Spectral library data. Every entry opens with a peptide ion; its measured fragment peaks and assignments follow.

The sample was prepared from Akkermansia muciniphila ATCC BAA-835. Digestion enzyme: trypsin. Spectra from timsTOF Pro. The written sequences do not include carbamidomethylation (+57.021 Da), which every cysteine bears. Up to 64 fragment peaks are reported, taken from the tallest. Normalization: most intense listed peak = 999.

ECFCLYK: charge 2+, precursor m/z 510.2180
244.076 79
272.070 229 b2-H2O
274.122 54
290.083 78 b2
293.148 73 y2-NH3
308.105 98
309.112 63
310.177 128 y2
345.228 54
346.213 47
369.122 42
387.715 60
409.730 43
410.230 59
412.184 52
419.137 87 b3-H2O
421.185 129
423.260 174 y3
427.156 45
431.716 61
437.167 98
437.185 109 y6-NH3²⁺
438.179 47
451.106 48
453.169 92
456.258 68
458.254 54
467.260 64
468.133 118 internal CFC
469.206 42
488.157 112
489.167 85
490.213 79
492.295 140
492.692 47
501.195 56
501.772 46
512.311 60
530.254 65
544.271 51
579.158 65 b4-H2O
581.216 104 internal CFCL
583.286 999 y4
585.276 65
590.795 44
591.360 98
617.342 74
618.353 107
648.385 227
650.386 50
651.381 50
730.330 134
730.357 835 y5
735.409 291
737.422 97
755.397 103
781.395 65
781.422 717
818.412 47
837.462 145
876.487 58
890.383 470 y6
909.516 84
1018.477 82
Confidence in the match: secure, 99%

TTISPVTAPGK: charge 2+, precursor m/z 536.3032
226.155 44
245.129 43
298.177 215 b3-H2O
301.147 44
301.188 245 y3
316.188 79 b3
317.655 106
335.201 88 y7²⁺
349.180 131
366.180 58
372.224 64 y4
378.714 64 y8²⁺
385.208 156 b4-H2O
403.218 106 b4
417.707 45
435.260 41 y9²⁺
448.250 208
456.245 62 y5-NH3
473.248 113
473.268 70 y5
506.246 235
521.247 143
527.298 55 precursor-H2O²⁺
528.244 51
549.755 46
557.910 43
571.338 62
576.242 41
585.275 120
586.328 46
591.273 84
608.277 42
634.298 140
636.289 53
643.348 165
650.301 53
660.327 70
662.308 149
664.353 48
669.390 999 y7
695.311 152
705.303 80
726.409 54
737.414 75
742.419 171
748.340 194
756.392 43
756.422 973 y8
849.354 49
849.396 196
869.505 495 y9
878.429 99
920.448 62
953.483 69
960.423 50
969.555 56
974.487 131
1008.446 76
1009.564 115
1070.528 372
1071.495 151
1071.593 110
1073.449 114
1074.515 172
Confidence in the match: secure, 99%